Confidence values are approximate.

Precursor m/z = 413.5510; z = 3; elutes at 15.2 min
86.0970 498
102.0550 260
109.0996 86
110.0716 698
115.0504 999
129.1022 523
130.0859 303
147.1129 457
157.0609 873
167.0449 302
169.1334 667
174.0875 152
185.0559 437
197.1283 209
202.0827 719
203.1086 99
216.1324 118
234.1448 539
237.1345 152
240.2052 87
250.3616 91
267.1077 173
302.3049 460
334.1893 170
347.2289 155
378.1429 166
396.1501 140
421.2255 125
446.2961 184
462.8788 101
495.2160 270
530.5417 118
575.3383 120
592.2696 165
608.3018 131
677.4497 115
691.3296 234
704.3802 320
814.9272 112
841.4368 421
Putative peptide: SNPVHEEVLSK [99%]
Modifications: none; Chemical formula: C53H87N15O19; Monoisotopic mass: 1237.6303 Da; Bond coverage: 8 of 10; Neutral mass: 1237.631 Da
What each peak is: 86.10: immonium L/I, 102.06: immonium E, 110.07: immonium H, 129.10: y1-H2O, 130.09: y1-NH3, 147.11: y1, 169.13: int. PV-CO, 174.09: a2, 185.06: b2-NH3, 197.13: int. PV, 202.08: b2, 216.13: y2-H2O, 234.14: y2, 237.13: int. VH, 267.11: int. HE, 334.19: int. PVH, 347.23: y3, 378.14: int. HEE-H2O, 396.15: int. HEE, 421.23: y7++, 446.30: y4, 495.22: int. VHEE, 575.34: y5, 592.27: int. PVHEE, 704.38: y6, 841.44: y7

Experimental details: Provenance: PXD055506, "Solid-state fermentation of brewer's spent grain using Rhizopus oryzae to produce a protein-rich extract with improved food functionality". Species in the dataset: Hordeum vulgare and Rhizopus arrhizus. Recorded for this sample: treatment: solid-state fermentation with Rhizopus oryzae; material: brewer's spent grain. Digestion enzyme: trypsin. Setup: Q Exactive HF, HCD.